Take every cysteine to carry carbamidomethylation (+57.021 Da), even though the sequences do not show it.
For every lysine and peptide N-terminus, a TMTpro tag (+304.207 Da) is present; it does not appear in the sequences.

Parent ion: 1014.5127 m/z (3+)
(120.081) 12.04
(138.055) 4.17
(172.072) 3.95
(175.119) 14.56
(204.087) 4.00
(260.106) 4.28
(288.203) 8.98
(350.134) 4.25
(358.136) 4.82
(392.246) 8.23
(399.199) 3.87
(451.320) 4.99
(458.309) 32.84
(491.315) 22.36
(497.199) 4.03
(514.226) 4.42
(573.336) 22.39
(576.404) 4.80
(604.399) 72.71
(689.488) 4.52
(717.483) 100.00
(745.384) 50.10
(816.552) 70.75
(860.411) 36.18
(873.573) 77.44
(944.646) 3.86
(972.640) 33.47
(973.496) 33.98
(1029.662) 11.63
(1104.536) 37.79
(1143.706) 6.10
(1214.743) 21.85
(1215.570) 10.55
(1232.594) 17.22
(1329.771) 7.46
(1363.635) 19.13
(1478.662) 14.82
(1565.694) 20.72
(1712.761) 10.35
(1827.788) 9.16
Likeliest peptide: SVIIVGVGNADFSDMQMLDGDDGILR
Match confidence: 99%
Chemical formula: C124[13C]7H214N32[15N]2O44S2
Share of listed intensity explained: 97%
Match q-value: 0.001
Protein match: Copine 4 (Cpne4, A0ABK0LVU1)
Species: Rattus norvegicus
Observed mass: 3040.516 Da
Termini: one end was not made by the enzyme
Residues whose order the peaks leave open: G20-D21, G23-I24
Explained peaks: y1+ (175.119); y2+ (288.203); y4+ (458.309); y5+ (573.336); y7+ (745.384); y8+ (860.411); y9+ (973.496); y10+ (1104.536); y11+ (1232.594); y12+ (1363.635); y13+ (1478.662); y14+ (1565.694); y15+ (1712.761); y16+ (1827.788); b1+ (392.246); b2+ (491.315); b3+ (604.399); b4+ (717.483); b5+ (816.552); b6+ (873.573); b7+ (972.640); b8+ (1029.662); b9+ (1143.706); b10+ (1214.743); b11+ (1329.771); y11-NH3+ (1215.570); a3+ (576.404); a4+ (689.488); a7+ (944.646); internal GN (172.072); internal MQ (260.106); internal DFS (350.134); internal GNAD (358.136); immonium F (120.081)

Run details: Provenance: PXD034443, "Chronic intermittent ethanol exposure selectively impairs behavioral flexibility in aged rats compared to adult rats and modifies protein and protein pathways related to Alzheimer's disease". Organism(s): Rattus norvegicus. Sample details: material: hippocampus; time: young adult (8 weeks old at start); tmt mix: ethanol gavage and water gavage rats; fraction: 23. Digest: trypsin. Recorded on Q Exactive HF.